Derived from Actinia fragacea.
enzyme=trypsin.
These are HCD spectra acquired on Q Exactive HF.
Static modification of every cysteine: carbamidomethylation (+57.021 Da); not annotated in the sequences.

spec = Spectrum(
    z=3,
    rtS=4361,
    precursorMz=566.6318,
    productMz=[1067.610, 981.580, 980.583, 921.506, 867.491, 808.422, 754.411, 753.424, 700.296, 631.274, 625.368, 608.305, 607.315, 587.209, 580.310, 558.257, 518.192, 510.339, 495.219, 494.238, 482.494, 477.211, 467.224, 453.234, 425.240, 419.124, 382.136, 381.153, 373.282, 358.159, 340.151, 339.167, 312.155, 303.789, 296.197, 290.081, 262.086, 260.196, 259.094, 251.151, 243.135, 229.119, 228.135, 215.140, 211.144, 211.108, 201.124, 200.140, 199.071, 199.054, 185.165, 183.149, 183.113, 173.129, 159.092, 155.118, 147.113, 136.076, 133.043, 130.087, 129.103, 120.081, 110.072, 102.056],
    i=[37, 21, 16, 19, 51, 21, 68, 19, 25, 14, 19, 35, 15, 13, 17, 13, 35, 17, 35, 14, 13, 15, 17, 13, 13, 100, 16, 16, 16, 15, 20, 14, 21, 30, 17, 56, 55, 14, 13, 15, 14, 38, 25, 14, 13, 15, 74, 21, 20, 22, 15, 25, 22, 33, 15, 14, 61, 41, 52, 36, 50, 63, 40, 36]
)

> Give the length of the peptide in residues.
A total of 14 residues.

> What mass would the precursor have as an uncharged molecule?
By the relation M = (m/z − 1.00728) × 3, M is 1696.874 Da.

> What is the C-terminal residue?
Lysine [K].

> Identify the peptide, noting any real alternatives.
{"CEEVLSLLEN(deam)HLLK": 0.99}

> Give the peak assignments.
b3+ at 419.124 | internal-LS at 201.124 | y6+ at 754.411 | y1+ at 147.113 | b2+ at 290.081 | a2+ at 262.086 | a1+ at 133.043 | y7+ at 867.491 | y1-H2O+ at 129.103 | imm. H at 110.072 | internal-EV at 229.119 | y9+ at 1067.610 | imm. E at 102.056 | y1-NH3+ at 130.087 | b4+ at 518.192 | internal-LEN(deam)H at 495.219 | internal-LS-CO at 173.129 | b6-H2O+ at 700.296 | internal-LS-H2O at 183.113 | internal-EEV-H2O at 340.151 | y5+ at 625.368 | y4+ at 510.339 | y8+ at 980.583 | internal-EN(deam)H at 382.136 | y3+ at 373.282 | internal-EEV at 358.159 | internal-HL at 251.151 | internal-EV-H2O at 211.108 | internal-LE-CO at 215.140 | b5+ at 631.274 | internal-LE at 243.135 | y2+ at 260.196 | internal-EE at 259.094

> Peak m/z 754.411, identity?
What appears at m/z 754.411 is y6+, namely the last 6 residues (ENHLLK), charge 1+.

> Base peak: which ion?
m/z 419.124 is b3+: the first 3 residues (CEE), charge 1+.

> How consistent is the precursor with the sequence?
Referenced to the computed m/z of 566.6308, the error is +1.8 ppm.